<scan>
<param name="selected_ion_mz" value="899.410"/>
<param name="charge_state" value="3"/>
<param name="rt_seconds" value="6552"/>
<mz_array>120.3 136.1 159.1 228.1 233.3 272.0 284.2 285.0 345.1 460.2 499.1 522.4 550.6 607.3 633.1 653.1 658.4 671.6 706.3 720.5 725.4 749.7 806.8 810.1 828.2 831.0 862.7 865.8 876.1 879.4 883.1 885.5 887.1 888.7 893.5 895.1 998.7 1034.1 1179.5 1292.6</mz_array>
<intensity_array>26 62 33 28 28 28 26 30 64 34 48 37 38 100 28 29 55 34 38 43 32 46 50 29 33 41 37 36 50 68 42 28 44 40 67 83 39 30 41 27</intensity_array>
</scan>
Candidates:
#1 LFFDDMHDTGIYGWDYLFDLGR - fairly high, 90%
Mods: none; Formula: C127H170N28O36S; Theoretical neutral mass: 2695.2053 Da; Bond coverage: 8 of 21; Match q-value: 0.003; Order taken from the database: L1-D4, D5-G10, Y12-W14, D15-Y16, L20-R22
Fragment ions: 345.1 y3 | 460.2 y4 | 607.3 y5 | 720.5 y6 | 998.7 y8 | 725.4 y18³⁺ | 1179.5 b10 | 1292.6 b11 | 233.3 a2 | 893.5 precursor-H2O³⁺ | 120.3 immonium F | 136.1 immonium Y | 159.1 immonium W

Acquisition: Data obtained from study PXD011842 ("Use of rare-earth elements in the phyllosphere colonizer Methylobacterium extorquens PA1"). The sample derives from Methylorubrum extorquens PA1. Conditions of this sample: strain: PA1; material: bacterial cells. Proteins were subjected to digestion with trypsin. Instrument = Orbitrap Fusion; fragmentation = HCD. Fragment tolerance: 0.5 m/z.